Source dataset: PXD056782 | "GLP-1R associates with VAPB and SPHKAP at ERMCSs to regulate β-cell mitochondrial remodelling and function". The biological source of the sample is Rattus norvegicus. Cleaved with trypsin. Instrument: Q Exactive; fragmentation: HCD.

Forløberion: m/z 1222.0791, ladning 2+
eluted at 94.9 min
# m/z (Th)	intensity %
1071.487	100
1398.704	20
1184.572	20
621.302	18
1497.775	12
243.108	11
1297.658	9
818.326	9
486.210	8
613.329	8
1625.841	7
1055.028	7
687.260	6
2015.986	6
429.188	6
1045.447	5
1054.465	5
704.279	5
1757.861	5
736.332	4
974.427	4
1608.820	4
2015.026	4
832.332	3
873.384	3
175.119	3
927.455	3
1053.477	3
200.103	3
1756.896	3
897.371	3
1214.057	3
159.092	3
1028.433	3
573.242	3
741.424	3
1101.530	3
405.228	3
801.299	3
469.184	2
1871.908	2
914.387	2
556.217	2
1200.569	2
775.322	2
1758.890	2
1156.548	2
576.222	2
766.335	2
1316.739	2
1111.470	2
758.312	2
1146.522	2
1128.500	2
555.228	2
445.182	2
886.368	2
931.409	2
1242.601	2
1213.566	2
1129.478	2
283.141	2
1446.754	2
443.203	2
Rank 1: [+43.0058]-AQWGSNMQVTLIPTHDSEVMR (prob. 0.80)
Matched peaks: 175.119 y1 | 405.228 y3 | 621.302 y5 | 736.332 y6 | 873.384 y7 | 1071.487 y9 | 1184.572 y10 | 1297.658 y11 | 1398.704 y12 | 1497.775 y13 | 1625.841 y14 | 243.108 b2 | 429.188 b3 | 486.210 b4 | 573.242 b5 | 818.326 b7 | 1045.447 b9 | 1053.477 y9-H2O | 1054.465 y9-NH3 | 927.455 y16-NH3^2 | 1156.548 y20-NH3^2 | 469.184 b4-NH3 | 555.228 b5-H2O | 556.217 b5-NH3 | 801.299 b7-NH3 | 1028.433 b9-NH3 | 1129.478 b10-NH3 | 1213.566 precursor-NH3^2 | 445.182 int WGSN | 159.092 imm. W